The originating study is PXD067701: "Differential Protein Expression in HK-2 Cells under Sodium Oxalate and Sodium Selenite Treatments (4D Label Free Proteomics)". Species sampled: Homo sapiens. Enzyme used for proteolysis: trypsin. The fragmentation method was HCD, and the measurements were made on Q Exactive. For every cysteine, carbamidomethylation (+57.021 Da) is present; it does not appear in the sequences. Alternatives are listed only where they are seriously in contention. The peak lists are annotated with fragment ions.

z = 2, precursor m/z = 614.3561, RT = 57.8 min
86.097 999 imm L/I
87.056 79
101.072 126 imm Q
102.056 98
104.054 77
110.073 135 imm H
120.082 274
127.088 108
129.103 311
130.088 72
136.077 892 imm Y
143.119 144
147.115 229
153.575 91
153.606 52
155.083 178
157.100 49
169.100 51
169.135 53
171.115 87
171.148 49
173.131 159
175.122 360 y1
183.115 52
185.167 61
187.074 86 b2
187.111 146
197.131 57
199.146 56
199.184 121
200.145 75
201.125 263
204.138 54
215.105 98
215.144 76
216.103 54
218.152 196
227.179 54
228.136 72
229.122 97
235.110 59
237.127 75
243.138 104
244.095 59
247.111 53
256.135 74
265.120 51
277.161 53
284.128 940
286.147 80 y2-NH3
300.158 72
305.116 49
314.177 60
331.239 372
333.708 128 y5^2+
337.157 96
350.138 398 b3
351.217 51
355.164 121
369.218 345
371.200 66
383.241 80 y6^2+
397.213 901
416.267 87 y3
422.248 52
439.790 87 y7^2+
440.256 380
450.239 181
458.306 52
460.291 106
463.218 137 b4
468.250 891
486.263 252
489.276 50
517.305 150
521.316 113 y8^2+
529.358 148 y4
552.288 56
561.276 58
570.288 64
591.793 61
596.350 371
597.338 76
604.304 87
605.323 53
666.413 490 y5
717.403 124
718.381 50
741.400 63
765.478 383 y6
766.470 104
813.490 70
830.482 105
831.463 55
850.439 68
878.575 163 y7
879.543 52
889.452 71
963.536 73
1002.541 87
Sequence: DAYLVHLIQR (prob. 0.99)
Intensity explained: 30%; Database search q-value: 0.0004; Order not shown by the fragments: D1-A2, I8-Q9